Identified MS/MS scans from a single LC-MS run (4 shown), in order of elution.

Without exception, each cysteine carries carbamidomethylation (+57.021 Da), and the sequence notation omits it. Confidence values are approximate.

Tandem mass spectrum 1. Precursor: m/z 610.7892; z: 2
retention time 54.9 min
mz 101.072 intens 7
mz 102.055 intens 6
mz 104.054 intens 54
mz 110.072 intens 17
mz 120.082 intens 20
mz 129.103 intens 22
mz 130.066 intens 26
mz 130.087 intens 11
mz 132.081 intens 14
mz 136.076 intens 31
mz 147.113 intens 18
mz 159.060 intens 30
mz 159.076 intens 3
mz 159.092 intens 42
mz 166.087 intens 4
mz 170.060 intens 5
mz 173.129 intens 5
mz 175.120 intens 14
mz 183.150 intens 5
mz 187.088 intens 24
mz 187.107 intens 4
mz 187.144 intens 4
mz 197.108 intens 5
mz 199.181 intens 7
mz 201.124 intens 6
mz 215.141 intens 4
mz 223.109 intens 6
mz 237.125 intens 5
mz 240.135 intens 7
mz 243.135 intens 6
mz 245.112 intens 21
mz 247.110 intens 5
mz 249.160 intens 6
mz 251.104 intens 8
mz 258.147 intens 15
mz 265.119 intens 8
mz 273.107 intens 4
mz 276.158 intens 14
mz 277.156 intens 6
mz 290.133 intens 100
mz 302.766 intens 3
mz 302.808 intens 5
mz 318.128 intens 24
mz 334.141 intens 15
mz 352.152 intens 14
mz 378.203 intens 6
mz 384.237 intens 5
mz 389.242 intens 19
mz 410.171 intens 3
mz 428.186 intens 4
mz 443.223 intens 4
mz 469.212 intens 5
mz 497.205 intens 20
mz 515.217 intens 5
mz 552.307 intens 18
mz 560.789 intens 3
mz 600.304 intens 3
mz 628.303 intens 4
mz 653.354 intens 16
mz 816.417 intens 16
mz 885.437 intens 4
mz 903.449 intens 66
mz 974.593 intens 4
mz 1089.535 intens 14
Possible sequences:
* MWSYTYLEK (high)
Calculated monoisotopic mass: 1219.5583 Da
Matched peaks:
mz 101.072 intens 7 ?
mz 102.055 intens 6 E immonium
mz 104.054 intens 54 M immonium
mz 110.072 intens 17 ?
mz 120.082 intens 20 ?
mz 129.103 intens 22 y1-H2O
mz 130.066 intens 26 ?
mz 130.087 intens 11 y1-NH3
mz 132.081 intens 14 ?
mz 136.076 intens 31 Y immonium
mz 147.113 intens 18 y1
mz 159.060 intens 30 ?
mz 159.076 intens 3 ?
mz 159.092 intens 42 W immonium
mz 166.087 intens 4 ?
mz 170.060 intens 5 ?
mz 173.129 intens 5 ?
mz 175.120 intens 14 ?
mz 183.150 intens 5 ?
mz 187.088 intens 24 ?
mz 187.107 intens 4 ?
mz 187.144 intens 4 ?
mz 197.108 intens 5 ?
mz 199.181 intens 7 ?
mz 201.124 intens 6 ?
mz 215.141 intens 4 internal LE-CO
mz 223.109 intens 6 internal SY-CO
mz 237.125 intens 5 internal YT-CO
mz 240.135 intens 7 ?
mz 243.135 intens 6 internal LE
mz 245.112 intens 21 ?
mz 247.110 intens 5 internal YT-H2O
mz 249.160 intens 6 internal YL-CO
mz 251.104 intens 8 internal SY
mz 258.147 intens 15 y2-H2O
mz 265.119 intens 8 internal YT
mz 273.107 intens 4 ?
mz 276.158 intens 14 y2
mz 277.156 intens 6 internal YL
mz 290.133 intens 100 a2
mz 302.766 intens 3 ?
mz 302.808 intens 5 ?
mz 318.128 intens 24 b2
mz 334.141 intens 15 internal SYT-H2O
mz 352.152 intens 14 internal SYT
mz 378.203 intens 6 internal TYL
mz 384.237 intens 5 ?
mz 389.242 intens 19 y3
mz 410.171 intens 3 internal YTY-H2O
mz 428.186 intens 4 internal YTY
mz 443.223 intens 4 y7-H2O 2+
mz 469.212 intens 5 ?
mz 497.205 intens 20 ?
mz 515.217 intens 5 internal SYTY
mz 552.307 intens 18 y4
mz 560.789 intens 3 ?
mz 600.304 intens 3 ?
mz 628.303 intens 4 ?
mz 653.354 intens 16 y5
mz 816.417 intens 16 y6
mz 885.437 intens 4 y7-H2O
mz 903.449 intens 66 y7
mz 974.593 intens 4 ?
mz 1089.535 intens 14 y8

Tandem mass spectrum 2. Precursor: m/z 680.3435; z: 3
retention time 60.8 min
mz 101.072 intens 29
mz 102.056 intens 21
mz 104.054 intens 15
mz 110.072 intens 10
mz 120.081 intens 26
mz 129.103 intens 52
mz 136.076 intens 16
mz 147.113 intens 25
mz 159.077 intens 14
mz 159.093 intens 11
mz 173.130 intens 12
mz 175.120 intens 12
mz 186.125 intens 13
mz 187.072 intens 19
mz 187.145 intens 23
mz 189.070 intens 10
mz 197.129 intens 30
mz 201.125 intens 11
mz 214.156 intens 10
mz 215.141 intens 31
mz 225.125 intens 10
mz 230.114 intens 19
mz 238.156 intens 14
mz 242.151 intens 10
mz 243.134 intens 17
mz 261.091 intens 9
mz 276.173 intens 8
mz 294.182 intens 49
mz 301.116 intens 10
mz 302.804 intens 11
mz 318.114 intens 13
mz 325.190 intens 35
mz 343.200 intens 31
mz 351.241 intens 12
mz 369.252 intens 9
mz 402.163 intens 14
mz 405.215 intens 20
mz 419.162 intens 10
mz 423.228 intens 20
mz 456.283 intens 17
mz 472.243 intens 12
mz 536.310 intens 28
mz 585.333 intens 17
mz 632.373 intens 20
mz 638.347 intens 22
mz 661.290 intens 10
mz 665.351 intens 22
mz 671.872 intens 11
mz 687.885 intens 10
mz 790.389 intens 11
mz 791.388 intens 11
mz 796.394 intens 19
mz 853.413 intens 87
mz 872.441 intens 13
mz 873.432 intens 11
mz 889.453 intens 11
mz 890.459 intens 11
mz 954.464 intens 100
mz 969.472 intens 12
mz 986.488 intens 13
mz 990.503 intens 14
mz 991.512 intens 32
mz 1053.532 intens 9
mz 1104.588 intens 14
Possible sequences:
* LTQIETGENVTGMELEFK (high)
Calculated monoisotopic mass: 2037.9929 Da
Matched peaks:
mz 101.072 intens 29 Q immonium
mz 102.056 intens 21 E immonium
mz 104.054 intens 15 M immonium
mz 110.072 intens 10 ?
mz 120.081 intens 26 F immonium
mz 129.103 intens 52 y1-H2O
mz 136.076 intens 16 ?
mz 147.113 intens 25 y1
mz 159.077 intens 14 internal TG
mz 159.093 intens 11 ?
mz 173.130 intens 12 internal VT-CO
mz 175.120 intens 12 ?
mz 186.125 intens 13 ?
mz 187.072 intens 19 internal GE
mz 187.145 intens 23 a2
mz 189.070 intens 10 internal GM
mz 197.129 intens 30 b2-H2O
mz 201.125 intens 11 internal VT
mz 214.156 intens 10 internal QI-CO
mz 215.141 intens 31 b2
mz 225.125 intens 10 internal IE-H2O
mz 230.114 intens 19 internal TQ
mz 238.156 intens 14 ?
mz 242.151 intens 10 internal QI
mz 243.134 intens 17 internal IE
mz 261.091 intens 9 internal ME
mz 276.173 intens 8 y2-H2O
mz 294.182 intens 49 y2
mz 301.116 intens 10 internal GEN
mz 302.804 intens 11 ?
mz 318.114 intens 13 internal GME
mz 325.190 intens 35 b3-H2O
mz 343.200 intens 31 b3
mz 351.241 intens 12 ?
mz 369.252 intens 9 ?
mz 402.163 intens 14 internal TGEN
mz 405.215 intens 20 y3-H2O
mz 419.162 intens 10 internal TGME
mz 423.228 intens 20 y3
mz 456.283 intens 17 b4
mz 472.243 intens 12 internal TQIE
mz 536.310 intens 28 y4
mz 585.333 intens 17 ?
mz 632.373 intens 20 ?
mz 638.347 intens 22 ?
mz 661.290 intens 10 ?
mz 665.351 intens 22 y5
mz 671.872 intens 11 ?
mz 687.885 intens 10 ?
mz 790.389 intens 11 ?
mz 791.388 intens 11 ?
mz 796.394 intens 19 y6
mz 853.413 intens 87 y7
mz 872.441 intens 13 b8
mz 873.432 intens 11 ?
mz 889.453 intens 11 ?
mz 890.459 intens 11 ?
mz 954.464 intens 100 y8
mz 969.472 intens 12 ?
mz 986.488 intens 13 b9
mz 990.503 intens 14 ?
mz 991.512 intens 32 ?
mz 1053.532 intens 9 y9
mz 1104.588 intens 14 ?

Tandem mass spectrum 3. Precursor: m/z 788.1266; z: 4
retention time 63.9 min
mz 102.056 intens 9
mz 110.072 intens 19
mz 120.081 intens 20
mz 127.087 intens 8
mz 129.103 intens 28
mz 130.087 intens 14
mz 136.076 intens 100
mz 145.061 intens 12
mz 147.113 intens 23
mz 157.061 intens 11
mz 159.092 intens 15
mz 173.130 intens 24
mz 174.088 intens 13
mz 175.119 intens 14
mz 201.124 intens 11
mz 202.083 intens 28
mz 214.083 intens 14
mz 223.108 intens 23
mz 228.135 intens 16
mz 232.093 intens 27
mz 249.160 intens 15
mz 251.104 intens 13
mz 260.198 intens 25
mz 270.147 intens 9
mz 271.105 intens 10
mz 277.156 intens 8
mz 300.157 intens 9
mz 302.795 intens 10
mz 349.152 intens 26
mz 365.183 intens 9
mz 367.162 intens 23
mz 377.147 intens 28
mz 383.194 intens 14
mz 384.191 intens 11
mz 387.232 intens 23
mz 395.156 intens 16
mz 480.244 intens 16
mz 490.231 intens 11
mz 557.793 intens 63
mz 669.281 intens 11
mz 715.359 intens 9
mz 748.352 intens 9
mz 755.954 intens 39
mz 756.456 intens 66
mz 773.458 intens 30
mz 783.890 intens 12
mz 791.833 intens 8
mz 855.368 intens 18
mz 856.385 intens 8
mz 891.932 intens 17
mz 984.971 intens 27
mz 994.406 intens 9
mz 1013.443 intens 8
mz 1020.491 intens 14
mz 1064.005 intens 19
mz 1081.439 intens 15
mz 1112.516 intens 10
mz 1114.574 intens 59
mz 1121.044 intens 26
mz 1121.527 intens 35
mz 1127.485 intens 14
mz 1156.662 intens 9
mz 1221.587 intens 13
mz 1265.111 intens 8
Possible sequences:
* SGSYLNSSINSAWSEHSLDPEDIRDELK (high)
Calculated monoisotopic mass: 3148.4585 Da
Matched peaks:
mz 102.056 intens 9 E immonium
mz 110.072 intens 19 H immonium
mz 120.081 intens 20 ?
mz 127.087 intens 8 ?
mz 129.103 intens 28 y1-H2O
mz 130.087 intens 14 y1-NH3
mz 136.076 intens 100 Y immonium
mz 145.061 intens 12 b2
mz 147.113 intens 23 y1
mz 157.061 intens 11 ?
mz 159.092 intens 15 W immonium
mz 173.130 intens 24 internal SI-CO
mz 174.088 intens 13 internal NS-CO
mz 175.119 intens 14 ?
mz 201.124 intens 11 internal SI
mz 202.083 intens 28 internal NS
mz 214.083 intens 14 b3-H2O
mz 223.108 intens 23 internal SY-CO
mz 228.135 intens 16 internal LN
mz 232.093 intens 27 b3
mz 249.160 intens 15 internal YL-CO
mz 251.104 intens 13 internal SY
mz 260.198 intens 25 y2
mz 270.147 intens 9 ?
mz 271.105 intens 10 ?
mz 277.156 intens 8 internal YL
mz 300.157 intens 9 ?
mz 302.795 intens 10 ?
mz 349.152 intens 26 ?
mz 365.183 intens 9 ?
mz 367.162 intens 23 a4
mz 377.147 intens 28 b4-H2O
mz 383.194 intens 14 ?
mz 384.191 intens 11 ?
mz 387.232 intens 23 y6 2+
mz 395.156 intens 16 b4
mz 480.244 intens 16 ?
mz 490.231 intens 11 b5-H2O
mz 557.793 intens 63 y9 2+
mz 669.281 intens 11 ?
mz 715.359 intens 9 y12 2+
mz 748.352 intens 9 ?
mz 755.954 intens 39 ?
mz 756.456 intens 66 ?
mz 773.458 intens 30 y6
mz 783.890 intens 12 y13 2+
mz 791.833 intens 8 ?
mz 855.368 intens 18 ?
mz 856.385 intens 8 ?
mz 891.932 intens 17 y15 2+
mz 984.971 intens 27 y16 2+
mz 994.406 intens 9 ?
mz 1013.443 intens 8 ?
mz 1020.491 intens 14 y17 2+
mz 1064.005 intens 19 y18 2+
mz 1081.439 intens 15 ?
mz 1112.516 intens 10 y19-NH3 2+
mz 1114.574 intens 59 y9
mz 1121.044 intens 26 ?
mz 1121.527 intens 35 ?
mz 1127.485 intens 14 ?
mz 1156.662 intens 9 ?
mz 1221.587 intens 13 ?
mz 1265.111 intens 8 ?

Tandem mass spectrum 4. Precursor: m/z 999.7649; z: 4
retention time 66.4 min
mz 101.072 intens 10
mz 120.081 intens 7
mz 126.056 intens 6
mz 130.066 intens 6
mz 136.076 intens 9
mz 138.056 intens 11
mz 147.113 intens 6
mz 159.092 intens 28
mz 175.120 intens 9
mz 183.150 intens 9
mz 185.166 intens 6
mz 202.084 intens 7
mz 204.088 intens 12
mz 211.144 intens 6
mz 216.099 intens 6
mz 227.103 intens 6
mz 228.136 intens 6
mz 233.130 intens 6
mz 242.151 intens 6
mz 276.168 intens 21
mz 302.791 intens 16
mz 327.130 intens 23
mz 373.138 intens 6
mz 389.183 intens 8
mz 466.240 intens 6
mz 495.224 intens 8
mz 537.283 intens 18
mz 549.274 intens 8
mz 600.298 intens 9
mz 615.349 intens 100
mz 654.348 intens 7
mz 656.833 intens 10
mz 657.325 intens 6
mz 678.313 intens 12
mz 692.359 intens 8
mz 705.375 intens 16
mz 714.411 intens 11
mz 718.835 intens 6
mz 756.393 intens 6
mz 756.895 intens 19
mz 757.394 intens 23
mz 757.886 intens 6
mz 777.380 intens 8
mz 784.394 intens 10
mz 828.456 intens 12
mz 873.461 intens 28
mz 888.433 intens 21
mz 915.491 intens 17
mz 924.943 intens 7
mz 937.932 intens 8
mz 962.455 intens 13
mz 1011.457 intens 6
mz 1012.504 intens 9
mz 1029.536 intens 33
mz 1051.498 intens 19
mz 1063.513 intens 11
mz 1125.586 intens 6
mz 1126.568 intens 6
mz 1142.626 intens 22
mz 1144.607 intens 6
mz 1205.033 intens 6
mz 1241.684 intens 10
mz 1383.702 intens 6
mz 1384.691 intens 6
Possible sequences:
* SQIHAPAPAPNDLATTPESVQLQDSWVLNSNVPLETR (high)
Calculated monoisotopic mass: 3995.0025 Da
Matched peaks:
mz 101.072 intens 10 Q immonium
mz 120.081 intens 7 ?
mz 126.056 intens 6 ?
mz 130.066 intens 6 ?
mz 136.076 intens 9 ?
mz 138.056 intens 11 ?
mz 147.113 intens 6 ?
mz 159.092 intens 28 W immonium
mz 175.120 intens 9 y1
mz 183.150 intens 9 internal PL-CO
mz 185.166 intens 6 ?
mz 202.084 intens 7 internal NS
mz 204.088 intens 12 ?
mz 211.144 intens 6 internal PL
mz 216.099 intens 6 b2
mz 227.103 intens 6 internal PE
mz 228.136 intens 6 internal VQ
mz 233.130 intens 6 ?
mz 242.151 intens 6 internal QI
mz 276.168 intens 21 y2
mz 302.791 intens 16 ?
mz 327.130 intens 23 internal PND
mz 373.138 intens 6 ?
mz 389.183 intens 8 ?
mz 466.240 intens 6 b4
mz 495.224 intens 8 internal PAPND
mz 537.283 intens 18 b5
mz 549.274 intens 8 ?
mz 600.298 intens 9 b12 2+
mz 615.349 intens 100 y5
mz 654.348 intens 7 internal PESVQL
mz 656.833 intens 10 b13 2+
mz 657.325 intens 6 ?
mz 678.313 intens 12 ?
mz 692.359 intens 8 b14 2+
mz 705.375 intens 16 b7
mz 714.411 intens 11 y6
mz 718.835 intens 6 ?
mz 756.393 intens 6 ?
mz 756.895 intens 19 ?
mz 757.394 intens 23 ?
mz 757.886 intens 6 ?
mz 777.380 intens 8 ?
mz 784.394 intens 10 b16-H2O 2+
mz 828.456 intens 12 y7
mz 873.461 intens 28 b9
mz 888.433 intens 21 ?
mz 915.491 intens 17 y8
mz 924.943 intens 7 ?
mz 937.932 intens 8 ?
mz 962.455 intens 13 ?
mz 1011.457 intens 6 ?
mz 1012.504 intens 9 y9-NH3
mz 1029.536 intens 33 y9
mz 1051.498 intens 19 ?
mz 1063.513 intens 11 b21 2+
mz 1125.586 intens 6 y10-NH3
mz 1126.568 intens 6 ?
mz 1142.626 intens 22 y10
mz 1144.607 intens 6 ?
mz 1205.033 intens 6 ?
mz 1241.684 intens 10 y11
mz 1383.702 intens 6 b14
mz 1384.691 intens 6 ?

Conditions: Species in the dataset: Mus musculus and Rattus norvegicus. Digestion of the proteins employed trypsin. The fragments were produced by HCD.